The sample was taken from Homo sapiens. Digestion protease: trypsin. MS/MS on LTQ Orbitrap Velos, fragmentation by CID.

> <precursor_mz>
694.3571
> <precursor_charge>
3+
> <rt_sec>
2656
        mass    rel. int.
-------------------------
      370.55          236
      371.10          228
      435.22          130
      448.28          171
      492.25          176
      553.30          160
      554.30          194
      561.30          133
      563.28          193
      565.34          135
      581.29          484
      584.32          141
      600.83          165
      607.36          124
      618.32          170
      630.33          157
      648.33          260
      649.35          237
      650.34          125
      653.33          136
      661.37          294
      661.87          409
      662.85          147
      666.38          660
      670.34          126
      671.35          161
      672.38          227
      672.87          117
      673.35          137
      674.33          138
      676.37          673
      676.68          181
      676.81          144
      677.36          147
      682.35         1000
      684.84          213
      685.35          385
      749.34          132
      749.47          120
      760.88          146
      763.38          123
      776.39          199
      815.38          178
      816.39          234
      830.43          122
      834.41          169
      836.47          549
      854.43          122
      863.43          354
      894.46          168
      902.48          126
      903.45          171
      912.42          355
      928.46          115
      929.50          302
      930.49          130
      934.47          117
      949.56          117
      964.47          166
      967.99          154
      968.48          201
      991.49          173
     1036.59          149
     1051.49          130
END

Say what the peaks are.
ion	m/z
y4	561.30
b12-H2O++	600.83
y5-H2O	630.33
y5	648.33
b13++	653.33
y13-H2O++	674.33
b15++	760.88
y6	776.39
b8	830.43
y7	863.43
b17-H2O++	894.46
b17++	903.45
y17++	928.46
b9	929.50
y8	964.47
b18++	967.99
y18-NH3++	968.48
y9	1051.49

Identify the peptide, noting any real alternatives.
1. KPTEFIGGVTSTSQSWVQ(deam)K (prob. 0.85)

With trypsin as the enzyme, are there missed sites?
Zero missed sites.

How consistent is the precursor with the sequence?
Theoretical m/z 694.3565; mass error +0.9 ppm.

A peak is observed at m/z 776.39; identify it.
Peak m/z 776.39 -> y6: the last 6 residues (QSWVQK), charge 1+.